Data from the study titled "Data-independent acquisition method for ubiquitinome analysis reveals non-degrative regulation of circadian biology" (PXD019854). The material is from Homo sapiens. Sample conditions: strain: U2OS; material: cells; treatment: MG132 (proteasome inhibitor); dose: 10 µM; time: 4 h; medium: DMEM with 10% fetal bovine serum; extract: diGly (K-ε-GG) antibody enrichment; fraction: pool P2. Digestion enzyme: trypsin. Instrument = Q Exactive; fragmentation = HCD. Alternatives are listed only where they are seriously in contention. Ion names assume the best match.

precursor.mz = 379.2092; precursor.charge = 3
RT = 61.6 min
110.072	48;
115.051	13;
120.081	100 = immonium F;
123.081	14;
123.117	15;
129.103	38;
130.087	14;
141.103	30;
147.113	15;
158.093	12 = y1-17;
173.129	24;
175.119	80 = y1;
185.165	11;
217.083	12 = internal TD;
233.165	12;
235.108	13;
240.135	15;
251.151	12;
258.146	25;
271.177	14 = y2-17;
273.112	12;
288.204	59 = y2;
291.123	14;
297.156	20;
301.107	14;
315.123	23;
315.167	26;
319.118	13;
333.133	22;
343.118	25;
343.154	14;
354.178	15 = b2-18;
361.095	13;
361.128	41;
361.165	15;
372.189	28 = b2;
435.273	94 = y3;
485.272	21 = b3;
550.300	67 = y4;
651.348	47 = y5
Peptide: K[GG]ELTDFLR
Confidence: firm
PTMs: a diglycine remnant of ubiquitin on K1
Theoretical neutral mass: 1134.6033 Da
Mass error: +2.2 ppm
Bond coverage: 6 of 7
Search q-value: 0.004
From protein: E3 ubiquitin-protein ligase DZIP3 (DZIP3, Q86Y13)
Species: Homo sapiens